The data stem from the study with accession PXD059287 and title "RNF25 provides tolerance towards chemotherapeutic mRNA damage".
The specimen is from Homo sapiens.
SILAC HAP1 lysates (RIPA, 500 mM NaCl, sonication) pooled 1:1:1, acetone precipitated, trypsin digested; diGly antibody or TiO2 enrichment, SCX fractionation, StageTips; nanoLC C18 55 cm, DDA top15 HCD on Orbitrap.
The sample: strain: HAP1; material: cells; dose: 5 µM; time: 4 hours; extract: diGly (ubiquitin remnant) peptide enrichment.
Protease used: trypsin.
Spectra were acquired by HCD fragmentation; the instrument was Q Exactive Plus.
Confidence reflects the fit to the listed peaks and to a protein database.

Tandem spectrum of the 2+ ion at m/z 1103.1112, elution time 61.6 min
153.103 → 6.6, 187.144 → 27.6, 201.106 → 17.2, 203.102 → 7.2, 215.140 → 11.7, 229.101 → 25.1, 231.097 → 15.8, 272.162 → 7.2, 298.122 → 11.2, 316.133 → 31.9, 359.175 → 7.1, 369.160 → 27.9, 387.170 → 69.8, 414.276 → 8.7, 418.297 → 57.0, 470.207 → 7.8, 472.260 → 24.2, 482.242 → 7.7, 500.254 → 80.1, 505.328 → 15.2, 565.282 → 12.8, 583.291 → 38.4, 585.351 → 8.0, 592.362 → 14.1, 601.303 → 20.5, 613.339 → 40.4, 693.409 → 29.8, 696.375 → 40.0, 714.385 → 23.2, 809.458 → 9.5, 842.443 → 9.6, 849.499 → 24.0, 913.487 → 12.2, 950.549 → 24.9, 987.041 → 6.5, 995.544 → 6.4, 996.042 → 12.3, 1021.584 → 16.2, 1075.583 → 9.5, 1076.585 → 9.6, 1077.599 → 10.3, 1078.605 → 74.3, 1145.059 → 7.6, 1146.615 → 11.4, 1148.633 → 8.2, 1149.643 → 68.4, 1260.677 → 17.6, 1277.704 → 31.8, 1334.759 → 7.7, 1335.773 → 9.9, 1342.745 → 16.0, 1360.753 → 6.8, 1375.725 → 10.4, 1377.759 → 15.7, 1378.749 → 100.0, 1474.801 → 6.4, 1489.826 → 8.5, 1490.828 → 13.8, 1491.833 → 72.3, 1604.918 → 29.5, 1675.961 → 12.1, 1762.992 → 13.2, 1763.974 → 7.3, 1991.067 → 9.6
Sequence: TIPMSAIITQAGATGVTSSPGIK[+4.0251]
Match probability: 99%
Mods: a SILAC label on K23
Elemental formula: C95H161[2H]4N25O32S
Monoisotopic mass: 2204.2024 Da
Backbone bonds with an ion: 16 of 22
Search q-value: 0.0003
Source protein: Host cell factor 1 (HCFC1, P51610)
Position in protein: 771-793
Neutral mass: 2204.208 Da
Order taken from the database: T1-I2, P3-M4, G15-V16, P20-K23
Peak identities: 187.144: a2 | 201.106: internal PM-CO | 215.140: b2 | 229.101: internal PM | 272.162: internal SAI | 298.122: internal PMS-H2O | 316.133: internal PMS | 387.170: internal PMSA | 418.297: y4 | 500.254: internal PMSAI | 505.328: y5 | 583.291: b6-H2O | 592.362: y6 | 601.303: b6 | 613.339: internal PMSAII | 693.409: y7 | 696.375: b7-H2O | 714.385: b7 | 809.458: b8-H2O | 849.499: y9 | 950.549: y10 | 987.041: y21-H2O²⁺ | 996.042: y21²⁺ | 1021.584: y11 | 1078.605: y12 | 1149.643: y13 | 1260.677: y14-NH3 | 1277.704: y14 | 1378.749: y15 | 1474.801: y16-NH3 | 1491.833: y16 | 1604.918: y17 | 1675.961: y18 | 1762.992: y19 | 1991.067: y21